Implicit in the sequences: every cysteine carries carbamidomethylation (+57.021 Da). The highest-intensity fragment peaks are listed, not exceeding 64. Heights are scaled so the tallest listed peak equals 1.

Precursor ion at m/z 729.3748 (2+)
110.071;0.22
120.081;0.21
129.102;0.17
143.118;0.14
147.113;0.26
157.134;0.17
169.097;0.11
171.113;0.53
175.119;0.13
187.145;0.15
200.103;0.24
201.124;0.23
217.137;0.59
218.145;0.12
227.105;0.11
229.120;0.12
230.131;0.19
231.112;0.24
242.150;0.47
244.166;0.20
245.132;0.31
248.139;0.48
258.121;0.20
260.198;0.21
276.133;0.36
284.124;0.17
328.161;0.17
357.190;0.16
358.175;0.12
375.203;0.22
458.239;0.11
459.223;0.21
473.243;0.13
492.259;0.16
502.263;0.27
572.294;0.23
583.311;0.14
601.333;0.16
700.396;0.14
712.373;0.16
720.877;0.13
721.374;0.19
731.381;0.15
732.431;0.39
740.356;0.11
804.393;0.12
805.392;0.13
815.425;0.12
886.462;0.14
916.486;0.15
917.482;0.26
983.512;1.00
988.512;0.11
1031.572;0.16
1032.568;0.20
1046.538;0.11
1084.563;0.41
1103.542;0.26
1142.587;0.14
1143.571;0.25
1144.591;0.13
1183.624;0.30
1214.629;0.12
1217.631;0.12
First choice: MIAPEGSLVFHEK
Confidence: high
Mods: none
Precursor error: -2.3 ppm
Explained intensity: 17%
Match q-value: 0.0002
From protein: Phosphatidylinositol transfer protein beta isoform (PITPNB, Q9TR36)
Species: Bos taurus
Stretches of unproven order: M1-I2, P4-E5, G6-E12
Identified fragments:
110.071 Imm-H
120.081 Imm-F
129.102 y1-H2O
147.113 y1
217.137 a2
245.132 b2
720.877 p-NH3(2+)
721.374 p-NH3(2+) isotope
916.486 y8
1142.587 y10

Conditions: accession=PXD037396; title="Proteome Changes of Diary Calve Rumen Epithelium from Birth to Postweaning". The analysed material came from Bos taurus. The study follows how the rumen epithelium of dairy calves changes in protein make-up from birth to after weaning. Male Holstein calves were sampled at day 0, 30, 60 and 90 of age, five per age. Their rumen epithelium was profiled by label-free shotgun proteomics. Recorded for this sample: strain: Holstein; material: rumen epithelium. enzyme=trypsin. Instrument and fragmentation method: Q Exactive HF, HCD.